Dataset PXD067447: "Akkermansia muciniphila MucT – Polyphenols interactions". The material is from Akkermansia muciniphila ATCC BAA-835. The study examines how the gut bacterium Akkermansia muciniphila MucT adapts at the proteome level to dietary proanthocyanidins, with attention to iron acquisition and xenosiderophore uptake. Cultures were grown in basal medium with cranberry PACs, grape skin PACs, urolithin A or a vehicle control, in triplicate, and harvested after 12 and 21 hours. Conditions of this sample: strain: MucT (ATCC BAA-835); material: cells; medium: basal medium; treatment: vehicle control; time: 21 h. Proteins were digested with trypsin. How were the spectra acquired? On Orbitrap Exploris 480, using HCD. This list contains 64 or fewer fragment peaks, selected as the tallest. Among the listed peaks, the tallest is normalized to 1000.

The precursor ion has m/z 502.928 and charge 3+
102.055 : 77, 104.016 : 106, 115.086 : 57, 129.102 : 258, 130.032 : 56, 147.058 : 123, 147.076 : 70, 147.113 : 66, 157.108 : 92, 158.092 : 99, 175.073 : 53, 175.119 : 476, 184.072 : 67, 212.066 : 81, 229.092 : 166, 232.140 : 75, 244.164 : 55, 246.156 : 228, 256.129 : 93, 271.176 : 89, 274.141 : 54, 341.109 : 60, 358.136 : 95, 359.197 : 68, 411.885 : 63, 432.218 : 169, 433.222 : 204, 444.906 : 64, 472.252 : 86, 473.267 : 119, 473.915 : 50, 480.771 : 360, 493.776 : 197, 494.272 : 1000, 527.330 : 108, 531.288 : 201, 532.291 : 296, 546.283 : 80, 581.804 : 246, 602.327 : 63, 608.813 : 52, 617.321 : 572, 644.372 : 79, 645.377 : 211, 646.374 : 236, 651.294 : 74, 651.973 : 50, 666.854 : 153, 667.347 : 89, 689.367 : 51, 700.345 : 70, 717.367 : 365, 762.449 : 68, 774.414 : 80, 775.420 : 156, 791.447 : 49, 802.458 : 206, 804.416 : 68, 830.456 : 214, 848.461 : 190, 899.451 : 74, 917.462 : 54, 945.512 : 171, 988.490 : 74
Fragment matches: 175.119 y1 | 246.156 y2 | 359.197 y6^2 | 480.771 y8^2 | 546.283 y9^2 | 581.804 y10^2 | 617.321 y11^2 | 411.885 y11^3 | 666.854 y12^2 | 444.906 y12^3 | 473.915 y13^3 | 175.073 b2 | 274.141 b3 | 157.108 y1-H2O | 158.092 y1-NH3 | 472.252 y8-NH3^2 | 608.813 y11-NH3^2 | 256.129 b3-H2O | 147.076 a2
Possible identities:
1. SSVAAMKDTVRDAR: near certain
Modified residues: none | Formula: C60H107N21O22S | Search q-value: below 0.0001 | Protein's organism: Akkermansia muciniphila | Observed mass: 1505.762 Da | Order not shown by the fragments: K7-D8, T9-D12